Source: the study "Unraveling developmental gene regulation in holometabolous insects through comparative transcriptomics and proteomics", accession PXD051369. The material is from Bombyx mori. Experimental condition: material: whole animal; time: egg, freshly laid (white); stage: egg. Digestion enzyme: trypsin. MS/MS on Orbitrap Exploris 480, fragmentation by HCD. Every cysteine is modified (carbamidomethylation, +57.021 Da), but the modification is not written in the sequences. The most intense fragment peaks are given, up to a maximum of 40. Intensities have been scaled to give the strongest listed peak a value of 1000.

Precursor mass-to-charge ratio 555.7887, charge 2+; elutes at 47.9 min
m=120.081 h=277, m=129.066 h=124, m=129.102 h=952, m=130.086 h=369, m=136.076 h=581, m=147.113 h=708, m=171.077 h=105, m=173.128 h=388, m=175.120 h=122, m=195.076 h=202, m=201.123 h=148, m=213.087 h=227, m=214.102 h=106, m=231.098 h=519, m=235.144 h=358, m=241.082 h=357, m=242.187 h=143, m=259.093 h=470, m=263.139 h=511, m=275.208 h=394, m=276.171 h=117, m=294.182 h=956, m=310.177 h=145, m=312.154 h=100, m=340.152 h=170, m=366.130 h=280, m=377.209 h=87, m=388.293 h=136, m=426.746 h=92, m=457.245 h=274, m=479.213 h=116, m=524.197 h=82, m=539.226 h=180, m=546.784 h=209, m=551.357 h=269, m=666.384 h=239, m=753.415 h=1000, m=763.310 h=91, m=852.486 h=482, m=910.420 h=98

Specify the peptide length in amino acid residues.
It contains 9 residues.

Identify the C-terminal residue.
Lysine, K.

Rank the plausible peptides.
EEVSDYLKK
Conf.: 99%

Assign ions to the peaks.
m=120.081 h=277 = ?, m=129.066 h=124 = ?, m=129.102 h=952 = y1-H2O, m=130.086 h=369 = y1-NH3, m=136.076 h=581 = Y immonium, m=147.113 h=708 = y1, m=171.077 h=105 = ?, m=173.128 h=388 = ?, m=175.120 h=122 = ?, m=195.076 h=202 = ?, m=201.123 h=148 = ?, m=213.087 h=227 = ?, m=214.102 h=106 = ?, m=231.098 h=519 = a2, m=235.144 h=358 = ?, m=241.082 h=357 = b2-H2O, m=242.187 h=143 = int LK, m=259.093 h=470 = b2, m=263.139 h=511 = ?, m=275.208 h=394 = y2, m=276.171 h=117 = ?, m=294.182 h=956 = ?, m=310.177 h=145 = ?, m=312.154 h=100 = ?, m=340.152 h=170 = b3-H2O, m=366.130 h=280 = int SDY, m=377.209 h=87 = y6++, m=388.293 h=136 = y3, m=426.746 h=92 = y7++, m=457.245 h=274 = ?, m=479.213 h=116 = int SDYL, m=524.197 h=82 = ?, m=539.226 h=180 = ?, m=546.784 h=209 = precursor-H2O++, m=551.357 h=269 = y4, m=666.384 h=239 = y5, m=753.415 h=1000 = y6, m=763.310 h=91 = ?, m=852.486 h=482 = y7, m=910.420 h=98 = ?

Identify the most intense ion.
It is y6 at m/z 753.415: the last 6 residues (SDYLKK), charge 1+.

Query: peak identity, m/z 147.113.
The annotation at m/z 147.113 is y1, which stands for the last residue (K), charge 1+.